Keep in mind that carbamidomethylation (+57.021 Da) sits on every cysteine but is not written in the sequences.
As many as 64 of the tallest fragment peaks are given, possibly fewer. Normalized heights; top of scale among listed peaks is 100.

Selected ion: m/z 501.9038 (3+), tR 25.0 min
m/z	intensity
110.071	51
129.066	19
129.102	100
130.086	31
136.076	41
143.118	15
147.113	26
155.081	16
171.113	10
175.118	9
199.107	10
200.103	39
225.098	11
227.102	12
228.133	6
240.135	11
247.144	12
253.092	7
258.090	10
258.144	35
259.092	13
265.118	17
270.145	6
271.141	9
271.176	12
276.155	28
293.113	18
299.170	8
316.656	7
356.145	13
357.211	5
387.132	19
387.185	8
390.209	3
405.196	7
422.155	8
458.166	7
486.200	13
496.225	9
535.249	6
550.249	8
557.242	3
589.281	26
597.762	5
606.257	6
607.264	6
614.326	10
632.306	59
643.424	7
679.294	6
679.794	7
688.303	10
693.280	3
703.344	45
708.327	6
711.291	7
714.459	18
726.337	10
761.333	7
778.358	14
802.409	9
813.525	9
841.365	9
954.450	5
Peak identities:
y1	147.113
y2	276.155
y3	405.196
y5	589.281
y6	726.337
y7	841.365
y8	954.450
y11(2+)	688.303
b4	550.249
b6	778.358
b11(2+)	679.294
y1-H2O	129.102
y1-NH3	130.086
y2-H2O	258.144
y3-H2O	387.185
y6-H2O	708.327
y10-H2O(2+)	597.762
y11-NH3(2+)	679.794
b6-NH3	761.333
b10-NH3(2+)	606.257
prec-NH3(3+)	496.225
internal-PEE	356.145
internal-YEE	422.155
Imm-H	110.071
Imm-Y	136.076
Proposed peptides:
1. KYEEIDHSPEEK (confidence 0.99)
Precursor error: +0.4 ppm
Cleavages seen: 8 of 11
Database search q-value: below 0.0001
Source protein: Elongation factor Tu, mitochondrial (MEDL_8704, A0A8S3QDV1)
Position in protein: 106-117
Species: Mytilus edulis
Precursor neutral mass: 1502.690 Da
Order not fixed by the main ion series: Y2-E4, S8-P9
Probable second peptide in the scan: AGAVAPCEVK [z=2] - b2 129.066, b3 200.103, b4 299.170, y4 535.249, y5 632.306, y6 703.344, y7 802.409

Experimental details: Species: Mytilus edulis. Sample details: material: digestive gland mitochondria; extract: phosphoprotein enrichment; treatment: hypoxia-reoxygenation (10 min anoxia, 15 min reoxygenation). For digestion, trypsin was used. The peptides were measured on Q Exactive.